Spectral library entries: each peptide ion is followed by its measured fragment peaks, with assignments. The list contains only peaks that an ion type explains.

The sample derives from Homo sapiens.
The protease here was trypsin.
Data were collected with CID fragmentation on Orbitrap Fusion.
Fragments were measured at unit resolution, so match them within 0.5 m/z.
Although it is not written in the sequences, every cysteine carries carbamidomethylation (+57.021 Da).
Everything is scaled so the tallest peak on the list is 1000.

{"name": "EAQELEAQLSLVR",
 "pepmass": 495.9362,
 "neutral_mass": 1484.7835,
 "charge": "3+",
 "ions": {"387.17": [92, "y3"],"450.17": [257, "b8++"],"456.32": [73, "y4-H2O"],"474.23": [1000, "y4"],"475.29": [179, "y4 isotope"],"506.83": [187, "b9++"],"587.31": [283, "y5"],"588.39": [115, "y5 isotope"],"899.37": [174, "b8"],"900.39": [94, "b8 isotope"]}}
Confidence in the match: 98%

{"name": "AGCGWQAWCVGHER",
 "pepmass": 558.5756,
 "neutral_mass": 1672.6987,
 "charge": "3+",
 "ions": {"289.08": [80, "b3"],"498.31": [36, "y4"],"507.94": [102, "y8++"],"515.92": [716, "y12+++"],"532.25": [72, "b5"],"533.18": [34, "b5 isotope"],"535.15": [133, "y13+++"],"571.86": [112, "y9++"],"597.28": [28, "y5"],"660.26": [34, "b6"],"664.93": [250, "y10++"],"693.48": [1000, "y11++"],"731.37": [32, "b7"],"773.51": [380, "y12++"],"801.99": [142, "y13++"]}}
Confidence in the match: 99%